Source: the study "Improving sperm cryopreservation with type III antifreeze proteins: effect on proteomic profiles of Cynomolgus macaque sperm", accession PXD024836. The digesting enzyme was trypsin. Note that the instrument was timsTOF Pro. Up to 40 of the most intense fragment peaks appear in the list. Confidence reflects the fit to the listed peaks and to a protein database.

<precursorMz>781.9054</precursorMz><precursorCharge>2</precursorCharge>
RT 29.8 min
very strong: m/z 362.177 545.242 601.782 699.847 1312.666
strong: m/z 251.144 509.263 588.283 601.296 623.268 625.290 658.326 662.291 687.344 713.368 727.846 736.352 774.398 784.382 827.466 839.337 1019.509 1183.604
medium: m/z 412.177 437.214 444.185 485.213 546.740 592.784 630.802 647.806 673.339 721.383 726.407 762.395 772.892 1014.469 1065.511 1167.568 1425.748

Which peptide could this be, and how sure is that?
HLENELTHDIITK
Estimated confidence: confident
Could also be: -

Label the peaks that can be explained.
y6	726.407
y7	827.466
y10	1183.604
y11	1312.666
y12	1425.748
y12²⁺	713.368
b2	251.144
b5	623.268
b6	736.352
b9²⁺	545.242
b10²⁺	601.782
b11²⁺	658.326
b3-H2O	362.177
b10-H2O²⁺	592.784
b12-H2O²⁺	699.847
parent-H2O²⁺	772.892

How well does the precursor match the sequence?
A theoretical m/z of 781.9123 puts the error at -8.8 ppm.

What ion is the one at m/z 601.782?
Ion b10²⁺ is the peak at m/z 601.782: the first 10 residues (HLENELTHDI), charge 2+.